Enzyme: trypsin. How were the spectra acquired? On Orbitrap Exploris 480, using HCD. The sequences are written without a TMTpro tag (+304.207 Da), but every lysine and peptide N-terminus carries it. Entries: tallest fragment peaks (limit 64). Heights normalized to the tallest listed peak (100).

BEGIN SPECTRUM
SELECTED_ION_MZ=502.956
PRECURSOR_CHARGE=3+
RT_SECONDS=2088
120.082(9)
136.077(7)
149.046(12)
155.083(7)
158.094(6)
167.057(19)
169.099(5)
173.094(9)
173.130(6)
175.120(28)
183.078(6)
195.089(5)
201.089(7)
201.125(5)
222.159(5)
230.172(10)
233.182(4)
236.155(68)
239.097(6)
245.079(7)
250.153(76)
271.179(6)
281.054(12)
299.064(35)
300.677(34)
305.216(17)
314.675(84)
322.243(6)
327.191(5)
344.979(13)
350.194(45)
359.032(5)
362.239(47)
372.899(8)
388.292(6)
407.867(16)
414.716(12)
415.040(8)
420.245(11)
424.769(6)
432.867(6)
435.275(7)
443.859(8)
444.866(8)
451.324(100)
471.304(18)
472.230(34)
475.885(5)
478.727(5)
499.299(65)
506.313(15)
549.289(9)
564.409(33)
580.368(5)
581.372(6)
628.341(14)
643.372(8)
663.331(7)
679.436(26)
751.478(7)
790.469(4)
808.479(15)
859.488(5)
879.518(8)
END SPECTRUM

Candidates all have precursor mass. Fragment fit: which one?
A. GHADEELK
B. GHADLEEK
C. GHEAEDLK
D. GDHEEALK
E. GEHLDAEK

Which one? C, GHEAEDLK.

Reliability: very high
Ions assigned: y1 451.324, b3++ 314.675, b2++ 250.153, b2 499.299, b1 362.239, b4++ 350.194, b6++ 472.230, y2 564.409, y3 679.436, a2 471.304, intact tag 305.216, y4 808.479, b3 628.341, b5++ 414.716, internal-EA-CO 173.094, y5 879.518, internal-EA 201.089, internal-ED 245.079, internal-EA-H2O 183.078, y4-H2O 790.469